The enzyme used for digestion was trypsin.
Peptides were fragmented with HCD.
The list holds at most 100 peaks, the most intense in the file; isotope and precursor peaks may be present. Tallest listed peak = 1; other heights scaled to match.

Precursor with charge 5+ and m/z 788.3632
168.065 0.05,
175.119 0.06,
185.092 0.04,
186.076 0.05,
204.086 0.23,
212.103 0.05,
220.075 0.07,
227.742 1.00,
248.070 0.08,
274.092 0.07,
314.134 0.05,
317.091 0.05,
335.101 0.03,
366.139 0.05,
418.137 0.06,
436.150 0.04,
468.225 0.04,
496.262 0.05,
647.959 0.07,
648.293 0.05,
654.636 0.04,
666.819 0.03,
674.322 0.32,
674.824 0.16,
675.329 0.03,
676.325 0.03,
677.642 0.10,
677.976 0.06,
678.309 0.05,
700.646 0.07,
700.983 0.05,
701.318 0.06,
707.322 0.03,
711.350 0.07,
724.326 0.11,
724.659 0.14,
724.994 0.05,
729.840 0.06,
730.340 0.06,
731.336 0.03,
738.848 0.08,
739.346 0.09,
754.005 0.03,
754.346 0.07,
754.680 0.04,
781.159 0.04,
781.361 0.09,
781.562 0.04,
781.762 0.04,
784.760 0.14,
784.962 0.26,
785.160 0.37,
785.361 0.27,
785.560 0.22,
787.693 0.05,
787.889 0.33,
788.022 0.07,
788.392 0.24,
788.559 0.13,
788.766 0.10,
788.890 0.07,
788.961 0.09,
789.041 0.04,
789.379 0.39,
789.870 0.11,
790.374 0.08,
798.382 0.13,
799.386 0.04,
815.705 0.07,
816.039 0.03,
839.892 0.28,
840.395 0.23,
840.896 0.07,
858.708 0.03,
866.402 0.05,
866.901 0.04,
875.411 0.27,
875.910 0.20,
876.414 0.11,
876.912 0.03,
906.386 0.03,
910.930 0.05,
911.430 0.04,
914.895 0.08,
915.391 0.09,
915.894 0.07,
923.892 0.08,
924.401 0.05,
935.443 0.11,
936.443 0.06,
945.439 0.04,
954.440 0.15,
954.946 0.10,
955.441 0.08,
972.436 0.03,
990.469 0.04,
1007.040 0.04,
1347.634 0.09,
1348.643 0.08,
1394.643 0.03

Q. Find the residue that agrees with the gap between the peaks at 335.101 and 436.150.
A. The gap equals 101.049 and corresponds to threonine (T), which has a residue mass of 101.048.

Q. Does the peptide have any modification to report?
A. Yes, record carbamidomethylation on C1.

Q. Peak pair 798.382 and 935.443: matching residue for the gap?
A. The separation is 137.061, consistent with histidine (H) at residue mass 137.059.

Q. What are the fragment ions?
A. 175.119 is y1 +R; 496.262 is y4 +PSH; 711.350 is y7 +GGT; 798.382 is y8 +S; 935.443 is y9 +H; 468.225 is y9++; 1347.634 is y13; 674.322 is y13++; 738.848 is y14++ +E; 839.892 is y16++ +TT; 875.411 is y17++ +A; 910.930 is y18++ +A; 954.440 is y19++ +S; 248.070 is b2 +C(cam)S; 335.101 is b3 +S; 436.150 is b4 +T; 923.892 is b18++; 781.361 is y8-NH3; 729.840 is y14-H2O++; 730.340 is y14-NH3++; 866.402 is y17-H2O++; 945.439 is y19-H2O++; 317.091 is b3-H2O; 418.137 is b4-H2O; 914.895 is b18-H2O++; 220.075 is a2; 784.760 is parent-H2O^5; 784.962 is parent-NH3^5; 185.092 is internal-PS; 314.134 is internal-TPD; 674.824 is y13++ M+1; 675.329 is y13++ M+2; 739.346 is y14++ M+1; 785.160 is parent-NH3^5 M+1; 785.361 is parent-NH3^5 M+2; 785.560 is parent-NH3^5 M+3; 799.386 is y8 M+1; 840.395 is y16++ M+1; 840.896 is y16++ M+2; 866.901 is y17-H2O++ M+1; 875.910 is y17++ M+1; 876.414 is y17++ M+2; 876.912 is y17++ M+3; 911.430 is y18++ M+1; 915.391 is b18-H2O++ M+1; 915.894 is b18-H2O++ M+2; 924.401 is b18++ M+1; 936.443 is y9 M+1; 954.946 is y19++ M+1; 955.441 is y19++ M+2; 1348.643 is y13 M+1

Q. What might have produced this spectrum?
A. C(cam)SSTPDNLSQTHSGSSLSLASAATTEPESVHSGGTPSHR - secure

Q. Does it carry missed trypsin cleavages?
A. None.